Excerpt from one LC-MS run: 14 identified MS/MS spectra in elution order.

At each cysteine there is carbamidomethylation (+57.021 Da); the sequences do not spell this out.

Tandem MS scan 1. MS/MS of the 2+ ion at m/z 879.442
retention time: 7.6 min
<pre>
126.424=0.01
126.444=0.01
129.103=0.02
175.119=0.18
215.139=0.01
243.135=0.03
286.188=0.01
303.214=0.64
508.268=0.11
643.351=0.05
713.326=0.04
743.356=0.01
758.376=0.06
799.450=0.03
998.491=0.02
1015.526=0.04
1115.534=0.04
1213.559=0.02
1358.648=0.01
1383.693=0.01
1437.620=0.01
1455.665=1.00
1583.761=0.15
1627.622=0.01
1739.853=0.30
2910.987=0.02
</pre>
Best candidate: IEVTNADSERPQDKR 90%
Protein's organism: Sordaria macrospora | Order taken from the database: I1-E2, V3-D7, S8-E9, P11-D13
Labelled peaks: 175.119 (y_1), 215.139 (a_2), 243.135 (b_2), 286.188 (y_2-NH3), 303.214 (y_2), 508.268 (y_8^2), 643.351 (y_5), 743.356 (b_7), 758.376 (y_13^2), 799.450 (y_6), 998.491 (y_8-NH3), 1015.526 (y_8), 1115.534 (b_10), 1455.665 (b_13), 1583.761 (b_14)

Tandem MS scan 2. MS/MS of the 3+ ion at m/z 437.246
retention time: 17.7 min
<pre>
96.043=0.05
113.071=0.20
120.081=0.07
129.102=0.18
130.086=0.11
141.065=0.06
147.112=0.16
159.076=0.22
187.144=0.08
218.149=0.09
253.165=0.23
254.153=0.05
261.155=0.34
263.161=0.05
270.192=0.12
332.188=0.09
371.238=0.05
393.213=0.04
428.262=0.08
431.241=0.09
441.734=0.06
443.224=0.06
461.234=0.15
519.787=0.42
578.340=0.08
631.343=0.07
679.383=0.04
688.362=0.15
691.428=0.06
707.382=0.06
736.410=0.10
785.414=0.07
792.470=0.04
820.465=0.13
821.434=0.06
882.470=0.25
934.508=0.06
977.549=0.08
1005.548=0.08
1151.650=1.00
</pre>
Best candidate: GTIRPPGGIENAK 99%
Protein's organism: Sordaria macrospora | Order taken from the database: G1-T2
Labelled peaks: 129.102 (y_1-H2O), 130.086 (y_1-NH3), 141.065 (b_2-H2O), 147.112 (y_1), 159.076 (b_2), 218.149 (y_2), 254.153 (b_3-H2O), 263.161 (b_5^2), 270.192 (int. IR), 332.188 (y_3), 371.238 (int. TIR), 393.213 (y_8^2), 428.262 (b_4), 431.241 (prec-H2O^3), 441.734 (y_9^2), 443.224 (y_4-H2O), 461.234 (y_4), 519.787 (y_10^2), 631.343 (y_6), 679.383 (b_7), 688.362 (y_7), 736.410 (b_8), 785.414 (y_8), 882.470 (y_9), 1151.650 (y_11)

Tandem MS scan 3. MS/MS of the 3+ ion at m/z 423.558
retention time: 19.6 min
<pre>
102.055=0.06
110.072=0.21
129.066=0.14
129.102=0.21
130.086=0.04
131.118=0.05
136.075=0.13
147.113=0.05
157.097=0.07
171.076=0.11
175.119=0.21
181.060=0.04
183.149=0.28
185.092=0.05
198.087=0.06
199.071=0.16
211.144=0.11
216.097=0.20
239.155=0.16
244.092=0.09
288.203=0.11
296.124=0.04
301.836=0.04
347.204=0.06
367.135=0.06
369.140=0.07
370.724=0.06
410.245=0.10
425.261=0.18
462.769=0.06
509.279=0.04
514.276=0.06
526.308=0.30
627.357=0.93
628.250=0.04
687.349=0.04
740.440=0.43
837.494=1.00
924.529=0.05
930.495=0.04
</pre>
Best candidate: TNESPLTTHLR 99%
Protein's organism: Sordaria macrospora | Order taken from the database: T1-N2
Labelled peaks: 102.055 (immonium E), 110.072 (immonium H), 157.097 (int. SP-CO), 175.119 (y_1), 183.149 (int. PL-CO), 185.092 (int. SP), 198.087 (b_2-H2O), 199.071 (b_2-NH3), 211.144 (int. PL), 216.097 (b_2), 244.092 (int. NE), 288.203 (y_2), 370.724 (y_6^2), 410.245 (y_7-H2O^2), 425.261 (y_3), 462.769 (y_8^2), 509.279 (y_4-NH3), 526.308 (y_4), 627.357 (y_5), 740.440 (y_6), 837.494 (y_7), 924.529 (y_8)

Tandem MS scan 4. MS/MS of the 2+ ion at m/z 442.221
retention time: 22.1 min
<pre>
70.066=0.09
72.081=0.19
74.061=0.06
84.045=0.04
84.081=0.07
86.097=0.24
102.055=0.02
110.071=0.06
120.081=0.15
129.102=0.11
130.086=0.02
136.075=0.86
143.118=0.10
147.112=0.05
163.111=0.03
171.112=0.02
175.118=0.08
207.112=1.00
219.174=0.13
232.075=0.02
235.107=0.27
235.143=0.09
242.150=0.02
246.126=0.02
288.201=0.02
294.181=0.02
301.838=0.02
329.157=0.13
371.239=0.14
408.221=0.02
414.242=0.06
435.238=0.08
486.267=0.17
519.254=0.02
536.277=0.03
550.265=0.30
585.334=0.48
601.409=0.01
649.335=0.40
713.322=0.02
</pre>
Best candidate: AYVDM(ox)IR 99%
Protein's organism: Sordaria macrospora | Order taken from the database: A1-Y2
Labelled peaks: 72.081 (immonium V), 86.097 (immonium L/I), 136.075 (immonium Y), 175.118 (y_1), 207.112 (a_2), 235.107 (b_2), 288.201 (y_2), 371.239 (y_3-CH4SO), 435.238 (y_3), 486.267 (y_4-CH4SO), 550.265 (y_4), 585.334 (y_5-CH4SO), 649.335 (y_5)

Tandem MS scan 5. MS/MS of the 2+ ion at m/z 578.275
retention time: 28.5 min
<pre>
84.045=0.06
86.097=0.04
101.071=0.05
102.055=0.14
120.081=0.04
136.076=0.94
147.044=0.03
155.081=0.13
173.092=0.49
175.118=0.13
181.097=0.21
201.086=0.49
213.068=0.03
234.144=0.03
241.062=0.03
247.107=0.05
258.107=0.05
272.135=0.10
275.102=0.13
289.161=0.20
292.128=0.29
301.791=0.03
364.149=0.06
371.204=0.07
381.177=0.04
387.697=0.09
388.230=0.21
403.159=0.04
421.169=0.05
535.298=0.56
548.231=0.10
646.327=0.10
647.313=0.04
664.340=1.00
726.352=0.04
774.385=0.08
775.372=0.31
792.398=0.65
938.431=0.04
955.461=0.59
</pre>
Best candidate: AEYQEFVNR 99%
Protein's organism: Sordaria macrospora | Order taken from the database: A1-E2
Labelled peaks: 84.045 (immonium E-H2O), 101.071 (immonium Q), 102.055 (immonium E), 120.081 (immonium F), 136.076 (immonium Y), 173.092 (a_2), 175.118 (y_1), 201.086 (b_2), 258.107 (int. QE), 272.135 (y_2-NH3), 289.161 (y_2), 292.128 (int. YQ), 364.149 (b_3), 371.204 (y_3-NH3), 387.697 (y_6-H2O^2), 388.230 (y_3), 403.159 (int. EYQ-H2O), 421.169 (int. EYQ), 535.298 (y_4), 646.327 (y_5-H2O), 647.313 (y_5-NH3), 664.340 (y_5), 774.385 (y_6-H2O), 775.372 (y_6-NH3), 792.398 (y_6), 938.431 (y_7-NH3), 955.461 (y_7)

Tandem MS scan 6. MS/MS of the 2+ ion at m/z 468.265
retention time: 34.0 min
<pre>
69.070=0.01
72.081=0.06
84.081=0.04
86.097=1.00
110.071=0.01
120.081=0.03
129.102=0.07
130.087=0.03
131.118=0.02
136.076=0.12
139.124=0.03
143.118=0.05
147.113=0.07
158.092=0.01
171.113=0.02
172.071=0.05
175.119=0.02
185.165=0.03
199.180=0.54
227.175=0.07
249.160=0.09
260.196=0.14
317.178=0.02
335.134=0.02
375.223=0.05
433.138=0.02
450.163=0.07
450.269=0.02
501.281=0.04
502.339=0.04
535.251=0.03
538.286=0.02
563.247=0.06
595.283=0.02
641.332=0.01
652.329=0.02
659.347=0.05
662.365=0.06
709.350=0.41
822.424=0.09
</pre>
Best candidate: LIGNYDLK 99%
Protein's organism: Sordaria macrospora | Order taken from the database: none
Labelled peaks: 84.081 (immonium K-NH3), 86.097 (immonium L/I), 129.102 (y_1-H2O), 130.087 (y_1-NH3), 136.076 (immonium Y), 143.118 (int. IG-CO), 147.113 (y_1), 171.113 (int. IG), 172.071 (int. GN), 199.180 (a_2), 227.175 (b_2), 260.196 (y_2), 335.134 (int. GNY), 375.223 (y_3), 450.163 (int. GNYD), 538.286 (y_4), 652.329 (y_5), 709.350 (y_6)

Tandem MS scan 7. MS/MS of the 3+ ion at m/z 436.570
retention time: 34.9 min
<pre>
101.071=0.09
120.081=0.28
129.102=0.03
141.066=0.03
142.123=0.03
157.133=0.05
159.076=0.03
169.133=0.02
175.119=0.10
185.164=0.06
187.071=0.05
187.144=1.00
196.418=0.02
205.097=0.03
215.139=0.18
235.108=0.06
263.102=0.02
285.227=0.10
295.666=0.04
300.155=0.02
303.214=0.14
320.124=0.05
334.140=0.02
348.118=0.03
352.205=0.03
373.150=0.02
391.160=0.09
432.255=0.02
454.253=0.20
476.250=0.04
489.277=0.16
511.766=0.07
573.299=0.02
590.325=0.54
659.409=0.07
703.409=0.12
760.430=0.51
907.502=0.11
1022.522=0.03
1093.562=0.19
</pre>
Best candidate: TLADFGITGEKR 99%
Protein's organism: Sordaria macrospora | Order taken from the database: T1-L2
Labelled peaks: 120.081 (immonium F), 141.066 (int. TG-H2O), 159.076 (int. TG), 175.119 (y_1), 187.071 (int. AD), 187.144 (a_2), 205.097 (int. FG), 215.139 (b_2), 235.108 (int. DF-CO), 263.102 (int. DF), 295.666 (y_5^2), 300.155 (int. LAD), 303.214 (y_2), 320.124 (int. DFG), 334.140 (int. ADF), 352.205 (y_6^2), 391.160 (int. ADFG), 432.255 (y_3), 454.253 (y_8^2), 489.277 (y_4), 511.766 (y_9^2), 573.299 (y_5-NH3), 590.325 (y_5), 703.409 (y_6), 760.430 (y_7), 907.502 (y_8), 1022.522 (y_9), 1093.562 (y_10)

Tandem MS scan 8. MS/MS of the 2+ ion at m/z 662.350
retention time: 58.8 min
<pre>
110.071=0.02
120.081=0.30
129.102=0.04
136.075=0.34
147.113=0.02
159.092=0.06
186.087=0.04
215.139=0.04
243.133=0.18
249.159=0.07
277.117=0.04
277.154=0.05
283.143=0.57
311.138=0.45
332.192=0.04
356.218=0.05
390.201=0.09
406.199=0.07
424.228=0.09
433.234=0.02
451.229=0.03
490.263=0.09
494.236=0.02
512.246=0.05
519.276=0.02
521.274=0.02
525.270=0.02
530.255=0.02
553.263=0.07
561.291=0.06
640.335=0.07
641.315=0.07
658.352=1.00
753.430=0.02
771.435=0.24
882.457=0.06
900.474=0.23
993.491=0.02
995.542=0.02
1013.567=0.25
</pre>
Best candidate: FYIELPAGTNAK 99%
Protein's organism: Sordaria macrospora | Order taken from the database: F1-Y2, N10-A11
Labelled peaks: 120.081 (immonium F), 129.102 (y_1-H2O), 136.075 (immonium Y), 147.113 (y_1), 186.087 (int. NA), 215.139 (int. IE-CO), 243.133 (int. IE), 249.159 (int. YI-CO), 277.154 (int. YI), 283.143 (a_2), 311.138 (b_2), 332.192 (y_3), 356.218 (int. IEL), 406.199 (int. YIE), 424.228 (b_3), 433.234 (y_4), 490.263 (y_5), 512.246 (int. PAGTNA), 525.270 (a_4), 553.263 (b_4), 561.291 (y_6), 640.335 (y_7-H2O), 641.315 (y_7-NH3), 658.352 (y_7), 753.430 (y_8-H2O), 771.435 (y_8), 882.457 (y_9-H2O), 900.474 (y_9), 995.542 (y_10-H2O), 1013.567 (y_10)

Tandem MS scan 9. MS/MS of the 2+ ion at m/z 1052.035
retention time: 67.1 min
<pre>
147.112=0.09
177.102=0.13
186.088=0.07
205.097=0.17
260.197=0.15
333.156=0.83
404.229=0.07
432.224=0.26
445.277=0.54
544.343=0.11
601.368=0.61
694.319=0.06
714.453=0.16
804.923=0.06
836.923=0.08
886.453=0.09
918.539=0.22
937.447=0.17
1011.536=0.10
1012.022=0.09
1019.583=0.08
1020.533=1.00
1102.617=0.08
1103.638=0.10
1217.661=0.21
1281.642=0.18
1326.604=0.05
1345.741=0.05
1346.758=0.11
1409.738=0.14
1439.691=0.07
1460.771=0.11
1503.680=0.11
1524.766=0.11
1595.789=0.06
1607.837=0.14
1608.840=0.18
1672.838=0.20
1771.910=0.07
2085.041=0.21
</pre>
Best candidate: GFQVFDKDM(ox)TGFIGVGQLK 99%
Protein's organism: Sordaria macrospora | Order taken from the database: G1-F2, G11-F12, G16-Q17
Labelled peaks: 147.112 (y_1), 177.102 (a_2), 186.088 (int. GQ), 205.097 (b_2), 260.197 (y_2), 333.156 (b_3), 404.229 (a_4), 432.224 (b_4), 445.277 (y_4), 544.343 (y_5), 601.368 (y_6), 694.319 (b_6), 714.453 (y_7), 918.539 (y_9), 937.447 (b_8), 1019.583 (y_10), 1102.617 (y_11-CH4SO), 1281.642 (y_12), 1345.741 (y_13-CH4SO), 1409.738 (y_13), 1460.771 (y_14-CH4SO), 1524.766 (y_14), 1607.837 (y_15-CH4SO), 1608.840 (y_15-CH4SO+i)

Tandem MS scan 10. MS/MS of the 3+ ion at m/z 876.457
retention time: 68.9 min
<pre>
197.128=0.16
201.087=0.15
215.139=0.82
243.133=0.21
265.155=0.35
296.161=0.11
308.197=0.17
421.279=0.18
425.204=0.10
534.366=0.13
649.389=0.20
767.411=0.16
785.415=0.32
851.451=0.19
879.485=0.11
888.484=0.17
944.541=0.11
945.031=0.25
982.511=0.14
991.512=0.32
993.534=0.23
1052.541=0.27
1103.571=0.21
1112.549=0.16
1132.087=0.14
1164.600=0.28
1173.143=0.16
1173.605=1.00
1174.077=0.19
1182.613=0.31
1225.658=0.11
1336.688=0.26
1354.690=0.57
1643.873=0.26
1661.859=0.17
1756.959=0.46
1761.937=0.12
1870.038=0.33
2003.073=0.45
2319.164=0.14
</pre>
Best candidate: EIAEVSRPNTKEPPILIDSDGTVF 90%
Protein's organism: Sordaria macrospora | Order taken from the database: E1-I2, A3-R7, P8-K11, P13-I15, S19-T22, V23-F24
Labelled peaks: 201.087 (int. AE), 215.139 (a_2), 243.133 (b_2), 265.155 (y_2), 296.161 (b_3-H2O), 308.197 (int. PPI), 421.279 (int. PPIL), 425.204 (b_4-H2O), 534.366 (int. PPILI), 649.389 (int. PPILID), 767.411 (b_7-H2O), 785.415 (b_7), 879.485 (b_16-NH3^2), 944.541 (b_17^2), 991.512 (y_18-NH3^2), 993.534 (b_18-NH3^2), 1173.605 (b_22-NH3^2), 1225.658 (b_11), 1336.688 (b_12-H2O), 1354.690 (b_12), 1643.873 (b_15-H2O), 1661.859 (b_15), 1756.959 (b_16-H2O), 1870.038 (b_17-H2O), 2003.073 (b_18)

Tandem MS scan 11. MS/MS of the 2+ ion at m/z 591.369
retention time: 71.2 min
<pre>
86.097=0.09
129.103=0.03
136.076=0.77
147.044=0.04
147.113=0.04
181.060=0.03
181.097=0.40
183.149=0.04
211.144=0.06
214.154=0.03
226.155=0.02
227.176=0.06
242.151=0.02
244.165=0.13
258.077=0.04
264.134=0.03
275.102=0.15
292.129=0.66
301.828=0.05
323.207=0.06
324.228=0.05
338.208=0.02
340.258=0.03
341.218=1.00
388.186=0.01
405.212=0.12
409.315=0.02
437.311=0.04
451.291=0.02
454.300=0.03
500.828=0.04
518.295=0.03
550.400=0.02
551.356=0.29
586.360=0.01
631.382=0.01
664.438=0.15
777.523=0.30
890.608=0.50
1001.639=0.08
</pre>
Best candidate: YQILLPLPPK 99%
Protein's organism: Sordaria macrospora | Order taken from the database: Y1-Q2
Labelled peaks: 86.097 (immonium L/I), 129.103 (y_1-H2O), 136.076 (immonium Y), 147.113 (y_1), 183.149 (int. LP-CO), 211.144 (int. LP), 214.154 (int. QI-CO), 226.155 (y_2-H2O), 227.176 (int. IL), 242.151 (int. QI), 244.165 (y_2), 264.134 (a_2), 275.102 (b_2-NH3), 292.129 (b_2), 323.207 (y_3-H2O), 324.228 (int. LLP), 340.258 (int. ILL), 341.218 (y_3), 388.186 (b_3-NH3), 405.212 (b_3), 437.311 (int. ILLP), 454.300 (y_4), 518.295 (b_4), 551.356 (y_5), 631.382 (b_5), 664.438 (y_6), 777.523 (y_7), 890.608 (y_8), 1001.639 (y_9-NH3)

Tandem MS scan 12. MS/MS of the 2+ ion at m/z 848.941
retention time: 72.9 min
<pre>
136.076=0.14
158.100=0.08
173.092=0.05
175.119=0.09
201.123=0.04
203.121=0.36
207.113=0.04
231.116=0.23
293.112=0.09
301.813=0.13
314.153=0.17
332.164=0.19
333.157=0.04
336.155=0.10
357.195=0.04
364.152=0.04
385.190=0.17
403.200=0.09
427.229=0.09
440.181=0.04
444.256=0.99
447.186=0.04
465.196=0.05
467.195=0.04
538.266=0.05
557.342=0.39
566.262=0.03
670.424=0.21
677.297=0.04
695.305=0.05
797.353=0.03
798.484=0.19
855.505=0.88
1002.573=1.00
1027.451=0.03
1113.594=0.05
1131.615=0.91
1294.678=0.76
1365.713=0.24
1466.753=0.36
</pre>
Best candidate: MVTAYEFGQILPTAR 99%
Protein's organism: Sordaria macrospora | Order taken from the database: M1-V2, P12-A14
Labelled peaks: 136.076 (immonium Y), 173.092 (int. TA), 175.119 (y_1), 201.123 (int. VT), 203.121 (a_2), 231.116 (b_2), 293.112 (int. YE), 314.153 (b_3-H2O), 332.164 (b_3), 333.157 (int. FGQ), 336.155 (int. TAY), 364.152 (int. AYE), 385.190 (b_4-H2O), 403.200 (b_4), 427.229 (y_4-NH3), 440.181 (int. YEF), 444.256 (y_4), 465.196 (int. TAYE), 538.266 (a_5), 557.342 (y_5), 566.262 (b_5), 670.424 (y_6), 677.297 (b_6-H2O), 695.305 (b_6), 798.484 (y_7), 855.505 (y_8), 1002.573 (y_9), 1027.451 (b_9), 1113.594 (y_10-H2O), 1131.615 (y_10), 1294.678 (y_11), 1365.713 (y_12), 1466.753 (y_13)

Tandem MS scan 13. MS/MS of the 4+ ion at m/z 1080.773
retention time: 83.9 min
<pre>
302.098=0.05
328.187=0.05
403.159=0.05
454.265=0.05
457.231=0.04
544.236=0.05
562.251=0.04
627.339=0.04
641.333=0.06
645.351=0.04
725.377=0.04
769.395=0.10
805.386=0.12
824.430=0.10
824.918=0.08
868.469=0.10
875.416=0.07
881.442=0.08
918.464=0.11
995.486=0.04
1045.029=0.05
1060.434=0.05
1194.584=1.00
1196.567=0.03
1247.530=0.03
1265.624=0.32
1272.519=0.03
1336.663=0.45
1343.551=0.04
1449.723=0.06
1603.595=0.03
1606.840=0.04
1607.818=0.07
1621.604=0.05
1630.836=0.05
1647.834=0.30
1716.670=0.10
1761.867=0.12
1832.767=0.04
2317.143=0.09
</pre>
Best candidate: EGDFICECVHETGSLVAVDLVEVNPTLAAPNDVGAHETVR 90%
Protein's organism: Sordaria macrospora | Order taken from the database: E1-D3, F4-I5, C6-S14, L15-V18, D19-L20, E22-V23, P25-T26, P30-D32, G34-A35, H36-R40
Labelled peaks: 302.098 (b_3), 328.187 (int. VDL), 454.265 (int. PTLAA), 457.231 (int. DLVE), 544.236 (b_5-H2O), 562.251 (b_5), 641.333 (y_5), 725.377 (y_14^2), 769.395 (y_7), 824.430 (y_16^2), 868.469 (y_8), 881.442 (y_17^2), 995.486 (y_19^2), 1045.029 (y_20^2), 1194.584 (y_11), 1265.624 (y_12), 1336.663 (y_13), 1449.723 (y_14), 1603.595 (b_14-H2O), 1621.604 (b_14), 1630.836 (y_16-NH3), 1647.834 (y_16), 1716.670 (b_15-H2O), 1761.867 (y_17), 2317.143 (y_22)

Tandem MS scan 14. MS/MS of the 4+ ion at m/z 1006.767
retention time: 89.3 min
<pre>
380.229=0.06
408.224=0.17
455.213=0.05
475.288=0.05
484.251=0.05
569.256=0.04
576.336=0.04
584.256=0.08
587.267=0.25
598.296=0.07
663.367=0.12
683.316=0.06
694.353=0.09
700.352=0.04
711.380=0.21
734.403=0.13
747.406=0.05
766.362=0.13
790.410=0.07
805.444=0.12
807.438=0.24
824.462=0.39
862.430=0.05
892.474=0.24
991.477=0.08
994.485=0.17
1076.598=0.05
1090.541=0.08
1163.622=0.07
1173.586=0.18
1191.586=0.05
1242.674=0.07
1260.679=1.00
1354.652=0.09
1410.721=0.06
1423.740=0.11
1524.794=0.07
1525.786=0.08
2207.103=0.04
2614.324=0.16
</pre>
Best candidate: NINQQLIPTSTAEPGGPVPEIDEVTYPSALSAASTGGITK 90%
Protein's organism: Sordaria macrospora | Order taken from the database: N1-Q5, P8-E13, P14-V18, P19-V24, A29-L30, G36-K40
Labelled peaks: 408.224 (int. PGGPV), 455.213 (int. PEID), 475.288 (y_5), 484.251 (int. INQQ), 576.336 (y_6), 584.256 (int. PEIDE), 587.267 (int. PTSTAE), 598.296 (b_5), 663.367 (y_7), 694.353 (b_6-NH3), 711.380 (b_6), 734.403 (y_8), 805.444 (y_9), 807.438 (b_7-NH3), 824.462 (b_7), 892.474 (y_10), 1076.598 (y_12), 1163.622 (y_13), 1242.674 (y_14-H2O), 1260.679 (y_14), 1410.721 (b_13), 1423.740 (y_15), 1524.794 (y_16), 1525.786 (y_16+i), 2207.103 (y_22), 2614.324 (y_27)

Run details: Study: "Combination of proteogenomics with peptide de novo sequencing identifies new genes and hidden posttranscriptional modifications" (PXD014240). Taxon: Sordaria macrospora. Sample conditions: strain: R19027 (wild type); genotype: wild type; genome: PRJNA391581; material: mycelium; time: 7 days; medium: BMM liquid medium; method: trypsin digestion, pH 8. Protease: trypsin.